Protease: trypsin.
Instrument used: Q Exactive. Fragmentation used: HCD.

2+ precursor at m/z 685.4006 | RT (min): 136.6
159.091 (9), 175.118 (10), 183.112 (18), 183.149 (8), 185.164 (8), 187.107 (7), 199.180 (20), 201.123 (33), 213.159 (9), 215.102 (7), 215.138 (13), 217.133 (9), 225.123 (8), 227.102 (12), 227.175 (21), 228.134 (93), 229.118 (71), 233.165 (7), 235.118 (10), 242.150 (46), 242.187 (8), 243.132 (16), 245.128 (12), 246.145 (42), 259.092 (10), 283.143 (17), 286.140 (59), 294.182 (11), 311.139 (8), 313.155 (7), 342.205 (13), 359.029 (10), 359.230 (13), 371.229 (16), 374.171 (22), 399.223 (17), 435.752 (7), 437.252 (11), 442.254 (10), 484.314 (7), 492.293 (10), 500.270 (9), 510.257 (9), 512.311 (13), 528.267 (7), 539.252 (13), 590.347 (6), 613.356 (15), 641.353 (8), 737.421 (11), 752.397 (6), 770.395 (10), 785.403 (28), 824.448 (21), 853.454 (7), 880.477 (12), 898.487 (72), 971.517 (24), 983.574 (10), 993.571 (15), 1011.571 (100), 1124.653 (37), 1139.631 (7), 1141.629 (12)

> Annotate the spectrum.
y2 (246.145); y3 (359.230); b2 (242.187); b3 (371.229); b4 (500.270); b5 (613.356); b7 (785.403); b8 (898.487); b9 (1011.571); b10 (1124.653); y2-H2O (228.134); y2-NH3 (229.118); y3-NH3 (342.205); b8-H2O (880.477); a9 (983.574); int LGD (286.140); int LGDL (399.223)

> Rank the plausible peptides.
LKEELGDLLLQV
Confidence: 0.99

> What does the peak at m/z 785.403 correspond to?
m/z 785.403 is identified as b7, representing the first 7 residues (LKEELGD), charge 1+.

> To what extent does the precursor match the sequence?
Compared with the calculated m/z (685.4005), the error amounts to +0.2 ppm.

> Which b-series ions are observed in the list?
b2, b3, b4, b5, b7, b8, b9 and b10.